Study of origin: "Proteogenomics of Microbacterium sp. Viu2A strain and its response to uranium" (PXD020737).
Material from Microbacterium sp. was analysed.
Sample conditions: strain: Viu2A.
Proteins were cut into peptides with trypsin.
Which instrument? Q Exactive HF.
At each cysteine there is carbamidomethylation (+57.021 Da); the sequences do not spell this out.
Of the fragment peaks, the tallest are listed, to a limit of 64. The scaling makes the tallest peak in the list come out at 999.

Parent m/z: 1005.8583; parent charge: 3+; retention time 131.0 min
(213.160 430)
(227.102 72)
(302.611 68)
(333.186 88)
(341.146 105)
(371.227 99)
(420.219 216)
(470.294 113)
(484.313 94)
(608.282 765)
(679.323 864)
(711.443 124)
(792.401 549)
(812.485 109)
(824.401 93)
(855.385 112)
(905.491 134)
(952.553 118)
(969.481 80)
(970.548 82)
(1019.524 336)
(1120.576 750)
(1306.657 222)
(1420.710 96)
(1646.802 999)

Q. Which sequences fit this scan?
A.
- IVVTGIGATSAIGGTAPENWTNLLAGMSGTR - near certain, 99%

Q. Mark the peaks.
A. y3 +GTR (333.186); y4 +S (420.219); y6 +GM (608.282); y7 +A (679.323); y8 +L (792.401); y9 +L (905.491); y10 +N (1019.524); y11 +T (1120.576); y12 +W (1306.657); y13 +N (1420.710); y15 +PE (1646.802); b2 +IV (213.160); b5 +VTG (470.294); b8 +IGA (711.443); b9 +T (812.485); b11 +SA (970.548); b11-H2O (952.553); PE internal (227.102); PEN internal (341.146); VTGI internal (371.227)